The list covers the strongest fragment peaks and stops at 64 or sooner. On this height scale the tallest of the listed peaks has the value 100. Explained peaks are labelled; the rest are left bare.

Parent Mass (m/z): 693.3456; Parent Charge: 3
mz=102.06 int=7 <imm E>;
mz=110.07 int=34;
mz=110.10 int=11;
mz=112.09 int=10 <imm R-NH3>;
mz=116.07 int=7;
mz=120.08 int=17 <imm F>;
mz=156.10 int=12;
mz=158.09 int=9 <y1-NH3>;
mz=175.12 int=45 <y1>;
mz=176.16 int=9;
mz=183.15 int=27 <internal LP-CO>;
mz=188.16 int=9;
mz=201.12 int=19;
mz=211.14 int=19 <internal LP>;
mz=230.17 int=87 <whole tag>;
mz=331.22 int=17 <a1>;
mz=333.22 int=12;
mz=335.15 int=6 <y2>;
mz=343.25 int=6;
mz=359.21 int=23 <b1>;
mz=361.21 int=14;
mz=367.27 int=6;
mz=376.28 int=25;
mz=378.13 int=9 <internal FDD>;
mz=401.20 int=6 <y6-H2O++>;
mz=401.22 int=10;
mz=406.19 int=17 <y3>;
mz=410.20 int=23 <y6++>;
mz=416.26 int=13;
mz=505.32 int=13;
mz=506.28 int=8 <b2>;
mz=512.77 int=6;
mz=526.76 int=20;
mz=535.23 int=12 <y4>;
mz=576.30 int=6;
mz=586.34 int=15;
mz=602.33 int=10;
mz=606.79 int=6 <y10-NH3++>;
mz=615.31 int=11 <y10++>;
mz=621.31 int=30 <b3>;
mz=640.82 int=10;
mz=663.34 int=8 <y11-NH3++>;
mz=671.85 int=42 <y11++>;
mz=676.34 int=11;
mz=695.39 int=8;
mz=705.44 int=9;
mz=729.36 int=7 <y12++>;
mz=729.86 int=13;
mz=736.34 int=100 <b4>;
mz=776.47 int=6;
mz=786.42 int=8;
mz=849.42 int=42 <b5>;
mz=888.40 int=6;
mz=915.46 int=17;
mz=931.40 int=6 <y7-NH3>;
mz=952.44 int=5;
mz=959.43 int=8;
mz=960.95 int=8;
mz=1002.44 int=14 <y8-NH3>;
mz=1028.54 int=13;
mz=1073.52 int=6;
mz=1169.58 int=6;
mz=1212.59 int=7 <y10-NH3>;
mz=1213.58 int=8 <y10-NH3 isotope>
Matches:
#1 (+229.16)-EFDDLPLAEQREAC(+57.02)R (99%)
Molecular formula: C85[13C]4H141N24[15N]O30S
Error: +2.3 ppm
Share of listed intensity explained: 61%
Bond coverage: 10 of 14
Source protein: Sarcoplasmic/endoplasmic reticulum calcium ATPase 1 (Atp2a1, Q8R429)
Location: 657-671
Neutral mass: 2077.015 Da

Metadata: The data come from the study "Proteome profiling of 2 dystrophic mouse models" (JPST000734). The sample derives from Mus musculus. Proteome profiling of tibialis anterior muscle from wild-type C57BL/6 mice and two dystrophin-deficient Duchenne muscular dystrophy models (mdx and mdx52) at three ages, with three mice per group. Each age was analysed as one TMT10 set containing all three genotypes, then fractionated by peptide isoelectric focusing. Recorded for this sample: strain: C57BL/6 background; material: tibialis anterior muscle; health: mixed: healthy and Duchenne muscular dystrophy models; multiplexed genotypes: wild type, mdx, mdx52 (3 mice each); fraction: IEF fraction 26. Peptides were generated by digestion with trypsin. The measurements used Q Exactive as the mass spectrometer and HCD for fragmentation.